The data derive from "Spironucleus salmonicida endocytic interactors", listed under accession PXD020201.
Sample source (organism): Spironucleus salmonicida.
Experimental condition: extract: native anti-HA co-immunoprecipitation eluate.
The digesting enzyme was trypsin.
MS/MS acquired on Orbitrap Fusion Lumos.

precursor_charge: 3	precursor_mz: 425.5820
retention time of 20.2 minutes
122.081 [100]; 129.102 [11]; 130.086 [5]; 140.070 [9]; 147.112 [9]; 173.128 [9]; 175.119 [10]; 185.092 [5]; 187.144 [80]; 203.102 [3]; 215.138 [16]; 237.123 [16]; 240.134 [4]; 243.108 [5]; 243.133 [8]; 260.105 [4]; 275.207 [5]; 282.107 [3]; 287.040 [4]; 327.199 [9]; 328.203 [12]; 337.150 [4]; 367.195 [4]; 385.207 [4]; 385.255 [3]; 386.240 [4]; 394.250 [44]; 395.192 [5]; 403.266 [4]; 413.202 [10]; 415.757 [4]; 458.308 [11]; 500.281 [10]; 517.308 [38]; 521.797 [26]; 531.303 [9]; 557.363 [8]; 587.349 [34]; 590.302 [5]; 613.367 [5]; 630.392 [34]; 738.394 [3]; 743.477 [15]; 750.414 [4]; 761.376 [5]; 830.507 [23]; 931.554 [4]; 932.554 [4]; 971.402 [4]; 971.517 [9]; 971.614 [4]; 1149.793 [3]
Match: TLETSLINQKK
Est. probability: 99%
Chemical formula: C55H99N15O19 | Monoisotopic mass: 1273.7242 Da | Explained intensity: 52% | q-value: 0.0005 | Protein match: WD40 and SMC domain-containing protein (SS50377_12942, V6LQX5) | Species: Spironucleus salmonicida
Labelled peaks:
147.11  y1
275.21  y2
403.27  y3
517.31  y4
630.39  y5
743.48  y6
830.51  y7
415.76  y7++
931.55  y8
587.35  y10++
215.14  b2
129.10  y1-H2O
130.09  y1-NH3
385.26  y3-H2O
386.24  y3-NH3
500.28  y4-NH3
613.37  y5-NH3
521.80  y9-H2O++
187.14  a2
243.11  internal NQ
243.13  internal LE
932.55  y8 isotope